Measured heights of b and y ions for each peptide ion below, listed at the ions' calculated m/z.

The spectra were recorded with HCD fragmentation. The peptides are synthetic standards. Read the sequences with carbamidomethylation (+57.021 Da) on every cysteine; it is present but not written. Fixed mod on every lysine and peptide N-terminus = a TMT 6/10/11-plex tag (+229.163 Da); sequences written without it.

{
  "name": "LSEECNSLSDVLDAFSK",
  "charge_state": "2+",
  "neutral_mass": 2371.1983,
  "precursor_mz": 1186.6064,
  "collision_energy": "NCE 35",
  "msms": [[343.254, 450, "b1"], [376.276, 609, "y1"], [430.286, 220, "b2"], [463.308, 500, "y2"], [559.329, 360, "b3"], [610.376, 280, "y3"], [681.413, 999, "y4"], [688.371, 270, "b4"], [796.440, 330, "y5"], [848.402, 150, "b5"], [909.524, 340, "y6"], [962.445, 270, "b6"], [1008.593, 440, "y7"], [1049.477, 300, "b7"], [1123.620, 170, "y8"], [1162.561, 320, "b8"], [1210.652, 390, "y9"], [1249.593, 190, "b9"], [1323.736, 130, "y10"], [1364.620, 639, "b10"], [1410.768, 170, "y11"], [1463.689, 250, "b11"], [1524.811, 120, "y12"], [1576.773, 220, "b12"], [1684.841, 150, "y13"], [1691.800, 480, "b13"], [1762.837, 150, "b14"], [1813.884, 70, "y14"], [1909.905, 80, "b15"], [1996.937, 60, "b16"]]
}

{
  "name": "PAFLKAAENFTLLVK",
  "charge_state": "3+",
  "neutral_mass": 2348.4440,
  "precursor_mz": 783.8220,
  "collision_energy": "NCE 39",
  "msms": [[327.223, 20, "b1"], [376.276, 999, "y1"], [398.260, 280, "b2"], [475.344, 689, "y2"], [508.339, 300, "b5^2"], [543.857, 270, "b6^2"], [545.328, 310, "b3"], [579.376, 280, "b7^2"], [588.428, 569, "y3"], [643.897, 410, "b8^2"], [658.413, 210, "b4"], [700.919, 659, "b9^2"], [701.512, 230, "y4"], [774.453, 430, "b10^2"], [802.560, 330, "y5"], [824.977, 609, "b11^2"], [846.527, 80, "y11^2"], [881.519, 310, "b12^2"], [903.069, 90, "y12^2"], [938.061, 190, "b13^2"], [949.628, 150, "y6"], [976.603, 120, "y13^2"], [987.595, 50, "b14^2"], [1012.121, 40, "y14^2"], [1015.670, 90, "b5"], [1063.671, 180, "y7"], [1086.708, 60, "b6"], [1157.745, 50, "b7"], [1192.714, 100, "y8"], [1263.751, 120, "y9"], [1286.787, 50, "b8"], [1334.788, 150, "y10"], [1400.830, 30, "b9"], [1547.899, 30, "b10"], [1648.946, 40, "b11"]]
}

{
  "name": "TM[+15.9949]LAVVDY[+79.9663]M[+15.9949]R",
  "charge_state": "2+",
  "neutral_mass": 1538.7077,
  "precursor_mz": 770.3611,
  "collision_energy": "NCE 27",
  "msms": [[175.119, 320, "y1"], [322.154, 30, "y2"], [331.218, 300, "b1"], [478.253, 170, "b2"], [565.184, 999, "y3"], [591.337, 210, "b3"], [662.374, 290, "b4"], [680.211, 190, "y4"], [779.279, 210, "y5"], [860.511, 230, "b6"], [878.348, 130, "y6"], [949.385, 150, "y7"], [975.538, 689, "b7"], [1062.469, 80, "y8"], [1209.504, 60, "y9"], [1365.603, 90, "b9"]]
}

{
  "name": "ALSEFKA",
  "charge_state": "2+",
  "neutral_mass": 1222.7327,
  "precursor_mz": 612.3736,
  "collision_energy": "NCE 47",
  "msms": [[301.207, 999, "b1"], [414.291, 480, "b2"], [447.313, 230, "y2"], [501.323, 390, "b3"], [594.381, 250, "y3"], [630.366, 500, "b4"], [723.424, 90, "y4"], [777.434, 130, "b5"], [810.456, 120, "y5"], [923.540, 80, "y6"]]
}

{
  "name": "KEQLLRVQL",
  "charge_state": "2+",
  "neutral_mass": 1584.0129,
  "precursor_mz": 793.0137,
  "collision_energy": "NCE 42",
  "msms": [[132.102, 64, "y1"], [260.160, 85, "y2"], [479.310, 999, "b4^2"], [515.330, 298, "y4"], [535.852, 829, "b5^2"], [587.428, 447, "b1"], [613.903, 787, "b6^2"], [628.414, 213, "y5"], [663.437, 213, "b7^2"], [716.471, 340, "b2"], [727.466, 170, "b8^2"], [741.498, 191, "y6"], [844.529, 340, "b3"], [869.557, 468, "y7"], [957.613, 255, "b4"], [998.599, 213, "y8"], [1070.697, 213, "b5"]]
}

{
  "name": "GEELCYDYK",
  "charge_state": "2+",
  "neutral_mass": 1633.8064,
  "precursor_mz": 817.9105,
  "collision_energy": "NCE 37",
  "msms": [[287.192, 140, "b1"], [376.276, 350, "y1"], [416.234, 340, "b2"], [539.339, 999, "y2"], [545.277, 639, "b3"], [654.366, 160, "y3"], [658.361, 290, "b4"], [817.429, 210, "y4"], [818.392, 729, "b5"], [977.460, 140, "y5"], [981.455, 70, "b6"], [1090.544, 80, "y6"], [1096.482, 509, "b7"], [1219.587, 40, "y7"], [1259.545, 50, "b8"], [1348.629, 10, "y8"]]
}

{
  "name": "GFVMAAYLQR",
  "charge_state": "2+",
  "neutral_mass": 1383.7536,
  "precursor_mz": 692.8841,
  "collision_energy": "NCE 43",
  "msms": [[175.119, 999, "y1"], [287.192, 360, "b1"], [303.178, 150, "y2"], [416.262, 100, "y3"], [434.260, 509, "b2"], [533.328, 589, "b3"], [579.325, 70, "y4"], [650.362, 80, "y5"], [664.369, 709, "b4"], [721.399, 130, "y6"], [735.406, 859, "b5"], [806.443, 839, "b6"], [852.440, 150, "y7"], [951.508, 100, "y8"], [969.507, 200, "b7"], [1082.591, 20, "b8"], [1098.576, 80, "y9"], [1210.649, 80, "b9"]]
}

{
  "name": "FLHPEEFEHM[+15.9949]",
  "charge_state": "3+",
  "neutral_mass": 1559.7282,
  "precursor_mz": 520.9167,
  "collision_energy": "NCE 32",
  "msms": [[166.053, 180, "y1"], [303.112, 130, "y2"], [314.194, 120, "b3^2"], [362.721, 20, "b4^2"], [377.239, 280, "b1"], [427.242, 140, "b5^2"], [432.155, 20, "y3"], [467.684, 280, "y7^2"], [490.323, 999, "b2"], [491.763, 360, "b6^2"], [536.214, 10, "y8^2"], [565.298, 230, "b7^2"], [579.223, 50, "y4"], [627.382, 889, "b3"], [629.819, 450, "b8^2"], [698.348, 40, "b9^2"], [708.266, 120, "y5"], [837.308, 150, "y6"], [853.477, 20, "b5"], [934.361, 110, "y7"], [982.520, 30, "b6"], [1129.588, 20, "b7"], [1258.631, 70, "b8"]]
}

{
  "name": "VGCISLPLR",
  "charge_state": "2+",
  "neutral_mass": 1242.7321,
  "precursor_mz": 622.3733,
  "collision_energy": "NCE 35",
  "msms": [[175.119, 999, "y1"], [288.203, 30, "y2"], [329.239, 500, "b1"], [385.256, 280, "y3"], [386.260, 150, "b2"], [498.340, 60, "y4"], [546.291, 280, "b3"], [585.372, 150, "y5"], [659.375, 200, "b4"], [698.456, 90, "y6"], [746.407, 629, "b5"], [858.487, 100, "y7"], [859.491, 639, "b6"], [915.508, 559, "y8"], [956.544, 60, "b7"], [1069.628, 160, "b8"]]
}

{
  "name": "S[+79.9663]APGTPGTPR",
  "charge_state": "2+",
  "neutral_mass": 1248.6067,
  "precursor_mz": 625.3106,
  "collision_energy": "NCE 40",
  "msms": [[175.119, 370, "y1"], [272.172, 360, "y2"], [373.219, 30, "y3"], [391.711, 20, "y8^2"], [397.169, 370, "b1"], [430.241, 20, "y4"], [468.206, 70, "b2"], [527.294, 999, "y5"], [622.280, 40, "b4"], [628.341, 40, "y6"], [685.363, 60, "y7"], [782.416, 629, "y8"], [853.453, 300, "y9"]]
}